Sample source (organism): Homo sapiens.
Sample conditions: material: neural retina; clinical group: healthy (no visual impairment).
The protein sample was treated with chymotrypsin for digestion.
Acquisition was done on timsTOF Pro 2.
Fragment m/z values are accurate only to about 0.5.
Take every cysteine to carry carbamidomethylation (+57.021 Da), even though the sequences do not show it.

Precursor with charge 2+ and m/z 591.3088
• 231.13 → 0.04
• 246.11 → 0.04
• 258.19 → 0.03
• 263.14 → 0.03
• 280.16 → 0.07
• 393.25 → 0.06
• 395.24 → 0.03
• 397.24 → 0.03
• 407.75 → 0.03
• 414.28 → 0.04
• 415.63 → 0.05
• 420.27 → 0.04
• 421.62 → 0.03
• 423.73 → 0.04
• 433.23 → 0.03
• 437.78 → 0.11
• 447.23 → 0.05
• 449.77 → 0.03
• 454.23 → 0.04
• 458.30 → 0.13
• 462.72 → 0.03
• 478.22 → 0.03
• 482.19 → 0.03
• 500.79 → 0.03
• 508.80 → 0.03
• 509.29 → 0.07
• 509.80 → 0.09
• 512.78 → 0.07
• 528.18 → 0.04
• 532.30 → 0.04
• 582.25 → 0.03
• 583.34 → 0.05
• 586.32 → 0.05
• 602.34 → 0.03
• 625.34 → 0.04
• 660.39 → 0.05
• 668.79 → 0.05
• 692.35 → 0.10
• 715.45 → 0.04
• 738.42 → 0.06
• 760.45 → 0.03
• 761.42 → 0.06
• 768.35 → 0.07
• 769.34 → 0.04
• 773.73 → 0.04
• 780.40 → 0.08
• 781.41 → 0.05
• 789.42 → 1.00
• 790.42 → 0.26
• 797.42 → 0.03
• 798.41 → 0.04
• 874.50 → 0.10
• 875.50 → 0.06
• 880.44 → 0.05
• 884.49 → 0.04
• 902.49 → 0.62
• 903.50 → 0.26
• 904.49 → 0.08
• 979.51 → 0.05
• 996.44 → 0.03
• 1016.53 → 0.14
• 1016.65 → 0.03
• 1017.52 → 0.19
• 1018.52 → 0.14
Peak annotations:
ion	m/z
y2+ +NF	280.16
y3+ +I	393.25
y7+	880.44
y8+ +V	979.51
b4+	458.30
b6+ +TT	660.39
b7+ +E	789.42
b8+ +I	902.49
b9+ +N	1016.53
y2-NH3+	263.14
b8-H2O+	884.49
a7+	761.42
a8+	874.50
b7+ isotope	790.42
b8+ isotope	903.50
Sequence: TTVRTTEINF - firm
Elemental formula: C51H84N14O18 | Theoretical neutral mass: 1180.6088 Da | Mass error: -4.9 ppm | Explained intensity: 54% | Cleavages seen: 7 of 9 | Specificity: one end was not made by the enzyme | Order taken from the database: none